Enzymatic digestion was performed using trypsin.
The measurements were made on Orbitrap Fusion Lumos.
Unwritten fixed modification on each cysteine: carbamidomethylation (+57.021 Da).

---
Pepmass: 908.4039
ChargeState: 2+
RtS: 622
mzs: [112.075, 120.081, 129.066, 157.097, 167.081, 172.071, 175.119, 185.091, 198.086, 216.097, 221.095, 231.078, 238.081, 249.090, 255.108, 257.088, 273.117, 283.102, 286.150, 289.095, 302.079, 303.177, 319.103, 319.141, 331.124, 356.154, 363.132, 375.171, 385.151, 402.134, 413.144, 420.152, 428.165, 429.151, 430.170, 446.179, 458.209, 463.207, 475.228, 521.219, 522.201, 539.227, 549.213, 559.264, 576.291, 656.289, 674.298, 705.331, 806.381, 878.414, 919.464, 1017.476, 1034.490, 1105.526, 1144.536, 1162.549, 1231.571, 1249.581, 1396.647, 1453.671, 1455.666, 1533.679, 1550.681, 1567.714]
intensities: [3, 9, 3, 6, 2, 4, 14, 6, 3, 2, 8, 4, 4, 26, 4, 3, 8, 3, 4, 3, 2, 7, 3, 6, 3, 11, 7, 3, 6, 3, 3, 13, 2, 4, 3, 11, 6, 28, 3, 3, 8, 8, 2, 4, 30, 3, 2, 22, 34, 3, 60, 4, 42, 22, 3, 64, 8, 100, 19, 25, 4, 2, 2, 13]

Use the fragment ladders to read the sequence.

With m/z 908.4039 and charge 2+, the precursor has a neutral mass of 1814.793 Da.

Reading from the C-terminal end, the y series starts at water plus a proton (19.018):
y1 175.119: +156.101 = R
y2 303.177: +128.058 = Q
y3 463.207: +160.030 = C(+57.02)
y4 576.291: +113.084 = L/I
y5 705.331: +129.040 = E
y6 806.381: +101.050 = T
y7 919.464: +113.083 = L/I
y8 1034.490: +115.026 = D
y9 1105.526: +71.036 = A
y10 1162.549: +57.023 = G
y11 1249.581: +87.032 = S
y12 1396.647: +147.066 = F
y13 1453.671: +57.024 = G
y14 1567.714: +114.043 = N
Beyond the last y ion, up to the whole peptide (MH+): 248.09 = a gap (could be M(+15.99) + T, in either order)

For the b series, read from the N-terminus and start from a proton (1.007):
b2 249.090: +248.083 = a gap (could be M(+15.99) + T, in either order)
b3 363.132: +114.042 = N
b4 420.152: +57.020 = G

Putting the steps together: [248.083 Da]NGFSGADLTELCQR. This is not a full sequence. Read L as L or I.

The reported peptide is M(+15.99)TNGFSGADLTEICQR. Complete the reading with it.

248.083: M(+15.99)T, 248.083 by calculation
Its calculated mass is 1814.793 Da, and the precursor gives 1814.793.

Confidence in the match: 0.99
Matched peaks:
m/z 120.081: F immonium
m/z 129.066: int GA
m/z 172.071: int NG
m/z 175.119: y1
m/z 185.091: b2-CH4SO
m/z 198.086: int TN-H2O
m/z 216.097: int TN
m/z 221.095: a2
m/z 231.078: b2-H2O
m/z 249.090: b2
m/z 255.108: int TNG-H2O
m/z 273.117: int TNG
m/z 286.150: y2-NH3
m/z 289.095: int CQ
m/z 303.177: y2
m/z 319.141: int NGF
m/z 331.124: int SGAD
m/z 356.154: b4-CH4SO
m/z 363.132: b3
m/z 420.152: b4
m/z 446.179: y3-NH3
m/z 463.207: y3
m/z 549.213: b5-H2O
m/z 559.264: y4-NH3
m/z 576.291: y4
m/z 705.331: y5
m/z 806.381: y6
m/z 919.464: y7
m/z 1034.490: y8
m/z 1105.526: y9
m/z 1144.536: y10-H2O
m/z 1162.549: y10
m/z 1231.571: y11-H2O
m/z 1249.581: y11
m/z 1396.647: y12
m/z 1453.671: y13
m/z 1550.681: y14-NH3
m/z 1567.714: y14